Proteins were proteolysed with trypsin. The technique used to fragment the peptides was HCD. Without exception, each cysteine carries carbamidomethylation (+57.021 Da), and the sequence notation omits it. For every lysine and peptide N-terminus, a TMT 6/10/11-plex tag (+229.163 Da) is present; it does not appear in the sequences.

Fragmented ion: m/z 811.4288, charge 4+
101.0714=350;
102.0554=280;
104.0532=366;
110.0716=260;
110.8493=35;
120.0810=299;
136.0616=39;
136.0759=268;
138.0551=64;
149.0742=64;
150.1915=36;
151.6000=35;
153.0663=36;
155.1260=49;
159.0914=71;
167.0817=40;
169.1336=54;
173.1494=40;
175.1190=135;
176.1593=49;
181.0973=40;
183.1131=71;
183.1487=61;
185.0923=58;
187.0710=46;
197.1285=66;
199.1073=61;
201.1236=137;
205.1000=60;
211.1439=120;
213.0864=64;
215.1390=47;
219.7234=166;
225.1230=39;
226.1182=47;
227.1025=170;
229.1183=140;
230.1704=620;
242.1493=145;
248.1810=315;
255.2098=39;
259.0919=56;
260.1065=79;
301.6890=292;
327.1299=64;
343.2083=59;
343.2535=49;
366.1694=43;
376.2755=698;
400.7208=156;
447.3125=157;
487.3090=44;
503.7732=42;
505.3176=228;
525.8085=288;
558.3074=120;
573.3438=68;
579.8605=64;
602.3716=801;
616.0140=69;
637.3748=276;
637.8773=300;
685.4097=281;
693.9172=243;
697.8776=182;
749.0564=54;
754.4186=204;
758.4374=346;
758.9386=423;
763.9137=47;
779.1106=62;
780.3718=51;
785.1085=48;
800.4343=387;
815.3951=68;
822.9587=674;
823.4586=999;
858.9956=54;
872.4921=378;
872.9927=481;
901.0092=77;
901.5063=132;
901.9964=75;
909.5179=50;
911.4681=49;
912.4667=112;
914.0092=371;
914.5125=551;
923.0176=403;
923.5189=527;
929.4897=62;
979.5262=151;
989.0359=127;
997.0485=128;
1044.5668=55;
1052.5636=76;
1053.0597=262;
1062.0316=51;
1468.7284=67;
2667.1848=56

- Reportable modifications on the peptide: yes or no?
  Yes - phosphorylation on T18.

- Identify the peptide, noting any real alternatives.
  1) ITELDKDLEEVTMQLQDT[Phospho]PEK - firm, 99%

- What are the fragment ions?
  y1 376.2755, y2 505.3176, y3 602.3716, y3++ 301.6890, b1 343.2535, b3 573.3438, b6++ 579.8605, b7++ 637.3748, b8++ 693.9172, b9++ 758.4374, b10++ 822.9587, b11++ 872.4921, b12++ 923.0176, b14++ 1052.5636, y2-H2O 487.3090, y4-H3PO4 685.4097, y4-H3PO4++ 343.2083, y5-H3PO4 800.4343, y5-H3PO4++ 400.7208, b12-H2O++ 914.0092, b13-H2O++ 979.5262, internal VT-H2O 183.1131, internal PE-CO 199.1073, internal VT 201.1236, internal PE 227.1025, internal LD 229.1183, internal QL 242.1493, internal EE 259.0919, internal MQ 260.1065, Imm-Q 101.0714, Imm-E 102.0554, Imm-M 104.0532, cleaved tag 230.1704, b7++ M+1 637.8773, b9++ M+1 758.9386, b10++ M+1 823.4586, b11++ M+1 872.9927, b12-H2O++ M+1 914.5125, b12++ M+1 923.5189

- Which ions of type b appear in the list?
  b1, b3, b6, b7, b8, b9, b10, b11, b12 and b14.

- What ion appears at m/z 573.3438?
  Ion b3 is the peak at m/z 573.3438: the first 3 residues (ITE), charge 1+.

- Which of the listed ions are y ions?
  y1, y2 and y3.

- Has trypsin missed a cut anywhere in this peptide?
  1 found, after K6.